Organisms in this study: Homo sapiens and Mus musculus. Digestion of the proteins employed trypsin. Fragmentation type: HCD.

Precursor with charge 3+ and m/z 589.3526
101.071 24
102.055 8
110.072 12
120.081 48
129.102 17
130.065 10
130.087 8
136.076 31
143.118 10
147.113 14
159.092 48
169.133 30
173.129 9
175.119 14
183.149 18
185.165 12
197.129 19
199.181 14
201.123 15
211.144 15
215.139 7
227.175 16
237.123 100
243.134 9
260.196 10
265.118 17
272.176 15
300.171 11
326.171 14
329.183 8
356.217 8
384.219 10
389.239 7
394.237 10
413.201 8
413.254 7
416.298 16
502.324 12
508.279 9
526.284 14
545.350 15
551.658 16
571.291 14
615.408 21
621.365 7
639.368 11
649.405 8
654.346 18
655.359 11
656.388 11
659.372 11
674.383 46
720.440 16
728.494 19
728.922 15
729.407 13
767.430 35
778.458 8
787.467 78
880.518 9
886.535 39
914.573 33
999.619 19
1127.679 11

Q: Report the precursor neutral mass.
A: Computed: 1765.036 Da. Method: (m/z − 1.00728) × 3.

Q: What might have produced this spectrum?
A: LPVESIQIVLEELRK
Certainty: confident

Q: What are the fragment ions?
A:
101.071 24 immonium Q
102.055 8 immonium E
110.072 12 unknown
120.081 48 unknown
129.102 17 y1-18
130.065 10 unknown
130.087 8 y1-17
136.076 31 unknown
143.118 10 unknown
147.113 14 y1
159.092 48 unknown
169.133 30 unknown
173.129 9 unknown
175.119 14 unknown
183.149 18 a2
185.165 12 unknown
197.129 19 unknown
199.181 14 unknown
201.123 15 unknown
211.144 15 b2
215.139 7 unknown
227.175 16 unknown
237.123 100 unknown
243.134 9 unknown
260.196 10 unknown
265.118 17 unknown
272.176 15 unknown
300.171 11 unknown
326.171 14 internal PVE
329.183 8 y5-17^2+
356.217 8 unknown
384.219 10 unknown
389.239 7 unknown
394.237 10 y6^2+
413.201 8 internal PVES
413.254 7 unknown
416.298 16 y3
502.324 12 unknown
508.279 9 b5-18
526.284 14 b5
545.350 15 unknown
551.658 16 y14^3+
571.291 14 unknown
615.408 21 unknown
621.365 7 b6-18
639.368 11 b6
649.405 8 unknown
654.346 18 internal PVESIQ
655.359 11 unknown
656.388 11 unknown
659.372 11 unknown
674.383 46 y5
720.440 16 unknown
728.494 19 unknown
728.922 15 y12^2+
729.407 13 unknown
767.430 35 b7
778.458 8 y13^2+
787.467 78 y6
880.518 9 b8
886.535 39 y7
914.573 33 unknown
999.619 19 y8
1127.679 11 y9
Probably co-isolated: TYWIIIELK (2+), giving y2 (260.196) | b2 (265.118) | y3 (389.239) | y4 (502.324) | y5 (615.408) | y6 (728.494) | y7 (914.573)